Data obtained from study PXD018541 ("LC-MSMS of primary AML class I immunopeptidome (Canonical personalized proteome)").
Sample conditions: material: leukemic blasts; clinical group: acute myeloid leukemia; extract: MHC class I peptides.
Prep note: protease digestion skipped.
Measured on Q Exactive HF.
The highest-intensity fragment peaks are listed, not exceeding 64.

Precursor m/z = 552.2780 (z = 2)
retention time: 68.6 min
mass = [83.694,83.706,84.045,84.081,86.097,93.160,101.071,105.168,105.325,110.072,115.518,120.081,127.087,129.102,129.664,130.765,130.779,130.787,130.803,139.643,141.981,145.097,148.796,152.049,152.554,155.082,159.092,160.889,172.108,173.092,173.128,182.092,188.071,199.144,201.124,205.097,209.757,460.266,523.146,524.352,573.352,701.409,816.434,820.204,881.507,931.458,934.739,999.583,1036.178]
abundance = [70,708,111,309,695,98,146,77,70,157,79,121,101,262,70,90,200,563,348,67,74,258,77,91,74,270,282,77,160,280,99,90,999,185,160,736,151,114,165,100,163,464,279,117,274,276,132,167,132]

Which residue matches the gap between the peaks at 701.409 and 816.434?
It works out to 115.025, which fits aspartate (D) (residue mass 115.027).

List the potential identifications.
ATDDGAIRVW (prob. 99%)

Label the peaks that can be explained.
y1 at 205.097; immonium L/I at 86.097; y6 at 701.409; immonium W at 159.092; b2 at 173.092; y7 at 816.434; y8 at 931.458; b2-H2O at 155.082; a2 at 145.097; y4 at 573.352; y3 at 460.266